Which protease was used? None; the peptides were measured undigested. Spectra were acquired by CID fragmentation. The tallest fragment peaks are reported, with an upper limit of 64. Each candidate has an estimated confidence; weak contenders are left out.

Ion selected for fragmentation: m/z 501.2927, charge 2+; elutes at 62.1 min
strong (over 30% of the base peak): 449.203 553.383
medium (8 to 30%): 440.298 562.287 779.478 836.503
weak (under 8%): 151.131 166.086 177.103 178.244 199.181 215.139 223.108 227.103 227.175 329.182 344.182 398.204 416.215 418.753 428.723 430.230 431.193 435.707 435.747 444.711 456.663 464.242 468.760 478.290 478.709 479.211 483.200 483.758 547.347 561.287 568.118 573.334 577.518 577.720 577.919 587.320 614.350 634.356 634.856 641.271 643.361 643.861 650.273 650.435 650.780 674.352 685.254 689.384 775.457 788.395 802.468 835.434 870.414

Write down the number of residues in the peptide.
9 amino acid residues.

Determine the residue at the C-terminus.
Phenylalanine, F.

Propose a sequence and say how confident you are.
GRILLPEGF (confident, 99%)

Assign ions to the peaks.
y1 at 166.086, int(IL-28) at 199.181, y2 at 223.108, int(PE) at 227.103, int(IL) at 227.175, b8^2 at 418.753, y4-18 at 431.193, b4 at 440.298, y4 at 449.203, b5 at 553.383, y5 at 562.287, b6 at 650.435, b7 at 779.478, b8 at 836.503

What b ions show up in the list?
b4, b5, b6, b7 and b8.